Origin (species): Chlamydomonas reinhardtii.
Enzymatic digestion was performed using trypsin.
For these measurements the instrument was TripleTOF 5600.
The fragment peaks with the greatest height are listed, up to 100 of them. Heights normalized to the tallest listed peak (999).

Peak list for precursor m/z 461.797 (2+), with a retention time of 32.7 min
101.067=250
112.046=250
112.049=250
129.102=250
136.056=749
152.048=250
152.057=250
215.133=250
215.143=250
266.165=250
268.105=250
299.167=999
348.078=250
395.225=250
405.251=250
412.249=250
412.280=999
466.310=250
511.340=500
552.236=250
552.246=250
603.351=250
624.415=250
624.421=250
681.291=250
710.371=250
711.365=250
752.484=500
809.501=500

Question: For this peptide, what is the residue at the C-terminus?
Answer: That is lysine (K).

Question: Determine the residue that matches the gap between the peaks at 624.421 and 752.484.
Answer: That is a gap of 128.063, so it matches glutamine (Q) (residue mass 128.059).

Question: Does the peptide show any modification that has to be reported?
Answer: No.

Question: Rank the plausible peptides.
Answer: LGQIVHKK (0.95)

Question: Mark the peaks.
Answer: 511.340 -> y4, 624.421 -> y5, 752.484 -> y6, 809.501 -> y7, 405.251 -> y7^2, 299.167 -> b3, 412.249 -> b4, 129.102 -> y1-H2O, 395.225 -> b4-NH3

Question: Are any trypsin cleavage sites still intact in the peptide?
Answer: After K7; 1 in total.

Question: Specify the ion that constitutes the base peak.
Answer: The ion b3 accounts for m/z 299.167: the first 3 residues (LGQ), charge 1+.

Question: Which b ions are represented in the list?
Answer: b3 and b4.

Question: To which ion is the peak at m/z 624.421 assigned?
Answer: m/z 624.421, ion y5, the last 5 residues (IVHKK), charge 1+.